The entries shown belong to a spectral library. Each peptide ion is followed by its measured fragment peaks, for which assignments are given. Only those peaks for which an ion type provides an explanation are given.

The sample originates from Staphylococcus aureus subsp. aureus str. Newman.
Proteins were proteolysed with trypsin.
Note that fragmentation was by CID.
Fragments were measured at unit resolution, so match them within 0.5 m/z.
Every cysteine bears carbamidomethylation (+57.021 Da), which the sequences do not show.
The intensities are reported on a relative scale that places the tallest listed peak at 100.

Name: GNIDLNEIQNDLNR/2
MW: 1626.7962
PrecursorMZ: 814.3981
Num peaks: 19
513.3 18 b5
517.4 18 y4
610.4 21 b6-NH3
631.4 56 y5
739.4 23 b7-NH3
741.4 14 y6-H2O
756.4 18 b7
759.4 100 y6
805.3 41 p-H2O++
852.4 29 b8-NH3
869.5 34 b8
872.5 59 y7
980.5 17 b9-NH3
997.6 20 b9
1001.5 47 y8
1115.6 62 y9
1228.7 23 y10
1339.7 13 b12
1343.7 25 y11
Assignment confidence: 0.90